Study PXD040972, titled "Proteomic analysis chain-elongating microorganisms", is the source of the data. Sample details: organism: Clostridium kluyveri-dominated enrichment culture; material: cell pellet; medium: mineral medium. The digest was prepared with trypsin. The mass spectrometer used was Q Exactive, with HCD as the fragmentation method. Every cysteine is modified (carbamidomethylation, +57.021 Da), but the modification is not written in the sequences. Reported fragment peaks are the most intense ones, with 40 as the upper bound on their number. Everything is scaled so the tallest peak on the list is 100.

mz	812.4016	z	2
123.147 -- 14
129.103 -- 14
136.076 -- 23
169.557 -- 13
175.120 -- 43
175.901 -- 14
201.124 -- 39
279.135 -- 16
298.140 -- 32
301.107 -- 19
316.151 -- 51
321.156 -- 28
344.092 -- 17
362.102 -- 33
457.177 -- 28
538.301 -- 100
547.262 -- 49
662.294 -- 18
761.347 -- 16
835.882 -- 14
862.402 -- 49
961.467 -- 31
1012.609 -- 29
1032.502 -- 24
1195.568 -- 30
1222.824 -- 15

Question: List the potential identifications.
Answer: VTDIYAVTVDGNSNR [99%]

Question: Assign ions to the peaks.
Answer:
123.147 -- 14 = ?
129.103 -- 14 = ?
136.076 -- 23 = imm. Y
169.557 -- 13 = ?
175.120 -- 43 = y1
175.901 -- 14 = ?
201.124 -- 39 = b2
279.135 -- 16 = ?
298.140 -- 32 = b3-H2O
301.107 -- 19 = ?
316.151 -- 51 = b3
321.156 -- 28 = ?
344.092 -- 17 = ?
362.102 -- 33 = ?
457.177 -- 28 = ?
538.301 -- 100 = ?
547.262 -- 49 = y5
662.294 -- 18 = y6
761.347 -- 16 = y7
835.882 -- 14 = ?
862.402 -- 49 = y8
961.467 -- 31 = y9
1012.609 -- 29 = ?
1032.502 -- 24 = y10
1195.568 -- 30 = y11
1222.824 -- 15 = ?

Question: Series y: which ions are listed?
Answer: y1, y5, y6, y7, y8, y9, y10 and y11.

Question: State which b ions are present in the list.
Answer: b2 and b3.

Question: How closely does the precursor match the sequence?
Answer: The mass error is -0.8 ppm, as the calculated m/z is 812.4023.

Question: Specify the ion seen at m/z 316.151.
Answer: It is b3 at m/z 316.151: the first 3 residues (VTD), charge 1+.